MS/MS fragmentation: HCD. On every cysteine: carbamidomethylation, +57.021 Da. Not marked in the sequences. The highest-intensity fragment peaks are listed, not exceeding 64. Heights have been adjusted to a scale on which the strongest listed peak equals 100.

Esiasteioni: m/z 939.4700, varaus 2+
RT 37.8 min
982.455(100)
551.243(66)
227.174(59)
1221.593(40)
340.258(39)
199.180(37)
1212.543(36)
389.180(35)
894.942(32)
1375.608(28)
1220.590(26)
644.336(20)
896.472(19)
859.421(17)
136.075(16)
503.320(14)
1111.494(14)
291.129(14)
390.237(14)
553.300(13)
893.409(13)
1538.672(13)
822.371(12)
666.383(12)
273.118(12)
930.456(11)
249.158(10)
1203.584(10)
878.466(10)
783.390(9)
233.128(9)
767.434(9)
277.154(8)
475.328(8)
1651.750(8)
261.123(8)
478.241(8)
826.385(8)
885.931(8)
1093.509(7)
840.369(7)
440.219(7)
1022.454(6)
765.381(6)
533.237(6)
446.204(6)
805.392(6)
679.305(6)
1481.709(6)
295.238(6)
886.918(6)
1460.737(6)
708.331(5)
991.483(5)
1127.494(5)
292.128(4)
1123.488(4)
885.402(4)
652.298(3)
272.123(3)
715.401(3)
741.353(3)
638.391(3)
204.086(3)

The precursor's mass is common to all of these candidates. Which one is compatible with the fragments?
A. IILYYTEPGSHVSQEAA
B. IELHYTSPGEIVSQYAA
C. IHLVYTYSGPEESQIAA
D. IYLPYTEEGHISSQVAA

A

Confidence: firm
Peak annotations: 136.075 is Imm-Y; 199.180 is a2; 227.174 is b2; 249.158 is internal LY-CO; 272.123 is y3-H2O; 277.154 is internal LY; 340.258 is b3; 390.237 is internal ILY; 440.219 is internal LYY; 475.328 is a4; 478.241 is internal PGSHV; 503.320 is b4; 553.300 is internal ILYY; 638.391 is a5; 666.383 is b5; 679.305 is y13-H2O^2+; 741.353 is y7; 767.434 is b6; 826.385 is y15^2+; 859.421 is b15^2+; 878.466 is b7-H2O; 885.402 is y9; 885.931 is b16-H2O^2+; 894.942 is b16^2+; 896.472 is b7; 930.456 is parent-H2O^2+; 982.455 is y10; 1111.494 is y11; 1212.543 is y12; 1375.608 is y13; 1460.737 is b13; 1538.672 is y14; 1651.750 is y15